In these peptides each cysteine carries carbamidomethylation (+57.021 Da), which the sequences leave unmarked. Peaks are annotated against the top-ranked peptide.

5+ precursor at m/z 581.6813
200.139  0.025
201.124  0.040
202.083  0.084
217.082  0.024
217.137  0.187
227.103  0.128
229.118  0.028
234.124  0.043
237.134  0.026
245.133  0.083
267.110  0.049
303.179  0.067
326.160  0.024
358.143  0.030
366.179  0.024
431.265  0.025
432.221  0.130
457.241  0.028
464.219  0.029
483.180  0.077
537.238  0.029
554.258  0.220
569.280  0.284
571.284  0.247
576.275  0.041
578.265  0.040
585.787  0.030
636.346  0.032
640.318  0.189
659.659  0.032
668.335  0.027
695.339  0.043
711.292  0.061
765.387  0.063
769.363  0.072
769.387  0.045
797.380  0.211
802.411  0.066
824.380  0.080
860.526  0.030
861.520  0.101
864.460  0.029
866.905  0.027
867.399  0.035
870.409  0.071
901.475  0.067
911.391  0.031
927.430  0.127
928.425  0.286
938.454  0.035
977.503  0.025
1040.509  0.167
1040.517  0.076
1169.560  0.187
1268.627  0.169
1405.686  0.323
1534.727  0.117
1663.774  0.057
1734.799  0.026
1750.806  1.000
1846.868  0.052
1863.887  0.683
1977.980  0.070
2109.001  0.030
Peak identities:
y3 +AGR 303.179
y4 +E 432.221
y5 +H 569.280
y6 +A 640.318
y7 +E 769.363
y8 +T 870.409
y9 +G 927.430
y9 2+ 464.219
y10 +L 1040.509
y11 +E 1169.560
y12 +V 1268.627
y13 +H 1405.686
y14 +E 1534.727
y15 +E 1663.774
y16 +S 1750.806
y17 +I 1863.887
y18 3+ +I 659.659
b2 +AK 200.139
b4 +EQ 457.241
b5 +N 571.284
b6 +P 668.335
b7 +E 797.380
b8 +M 928.425
b17 1977.980
y11-H2O 2+ 576.275
y16-H2O 2+ 866.905
y16-NH3 2+ 867.399
b5-NH3 554.258
b6-NH3 2+ 326.160
b8-NH3 911.391
b16-H2O 1846.868
a7 769.387
internal IS 201.124
internal SE 217.082
internal MI-CO 217.137
internal PE 227.103
internal VE 229.118
internal HV 237.134
internal MI 245.133
internal EH 267.110
internal PEM 358.143
internal EHV 366.179
Putative IDs:
1. AKEQNPEMIISEEHVELGTEAHEAGR [99%]
Chemical formula: C121H194N36O45S; Theoretical neutral mass: 2903.3719 Da; Intensity explained: 84%; Cleavages seen: 21 of 25; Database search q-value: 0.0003; From protein: PRC-barrel domain protein (SRIMR7_11620, A0ABY3YY85); Protein's organism: Streptomyces rimosus; Neutral mass: 2903.370 Da

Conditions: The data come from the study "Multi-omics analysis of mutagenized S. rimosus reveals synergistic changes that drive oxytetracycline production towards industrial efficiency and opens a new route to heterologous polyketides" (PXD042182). The biological source of the sample is Streptomyces rimosus subsp. rimosus. The protease here was trypsin. Source instrument: Q Exactive HF. Processing: isotope clusters collapsed and converted to charge 1; other peaks left as measured.